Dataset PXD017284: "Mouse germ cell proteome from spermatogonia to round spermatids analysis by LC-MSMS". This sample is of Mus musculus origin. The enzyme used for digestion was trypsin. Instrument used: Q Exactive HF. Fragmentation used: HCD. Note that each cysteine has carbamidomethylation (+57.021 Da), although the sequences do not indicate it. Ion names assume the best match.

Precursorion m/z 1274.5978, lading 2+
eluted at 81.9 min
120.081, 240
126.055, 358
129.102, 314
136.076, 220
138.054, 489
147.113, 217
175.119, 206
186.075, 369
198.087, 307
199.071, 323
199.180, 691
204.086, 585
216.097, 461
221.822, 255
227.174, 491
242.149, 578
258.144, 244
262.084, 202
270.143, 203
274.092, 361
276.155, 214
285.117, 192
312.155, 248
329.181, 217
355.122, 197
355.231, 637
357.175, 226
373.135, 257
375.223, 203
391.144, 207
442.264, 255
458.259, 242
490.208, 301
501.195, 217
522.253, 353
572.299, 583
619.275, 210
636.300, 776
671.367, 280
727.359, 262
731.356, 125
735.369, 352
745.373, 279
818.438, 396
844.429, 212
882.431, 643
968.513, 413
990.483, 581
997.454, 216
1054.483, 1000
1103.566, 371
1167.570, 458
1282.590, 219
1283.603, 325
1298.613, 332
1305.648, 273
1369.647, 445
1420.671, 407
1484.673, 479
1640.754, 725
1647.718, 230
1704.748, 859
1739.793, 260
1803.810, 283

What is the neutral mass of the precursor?
Multiplying (m/z − 1.00728) by 2 gives a neutral mass of 2547.181 Da.

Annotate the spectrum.
147.11 y1 +K, 276.16 y2 +E, 375.22 y3 +V, 522.25 y4 +M[Oxidation], 636.30 y5 +N, 735.37 y6 +V, 882.43 y7 +F, 997.45 y8 +D, 1054.48 y9 +G, 1167.57 y10 +L, 1298.61 y11 +M, 1369.65 y12 +A, 1484.67 y13 +D, 1647.72 y14 +Y, 1704.75 y15 +G, 1803.81 y16 +V, 227.17 b2 +IL, 355.23 b3 +Q, 442.26 b4 +S, 745.37 b7 +SSE, 844.43 b8 +V, 129.10 y1-H2O, 258.14 y2-H2O, 458.26 y4-CH4SO, 572.30 y5-CH4SO, 619.28 y5-NH3, 671.37 y6-CH4SO, 818.44 y7-CH4SO, 990.48 y9-CH4SO, 1103.57 y10-CH4SO, 1305.65 y12-CH4SO, 1420.67 y13-CH4SO, 1640.75 y15-CH4SO, 727.36 b7-H2O, 199.18 a2, 198.09 internal QS-H2O, 216.10 internal QS, 242.15 internal LQ, 262.08 internal NM[Oxidation], 329.18 internal LQS, 391.14 internal SSSE, 120.08 F immonium, 136.08 Y immonium

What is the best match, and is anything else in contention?
- ILQSSSEVGYDAMLGDFVNM[Oxidation]VEK (firm, 99%)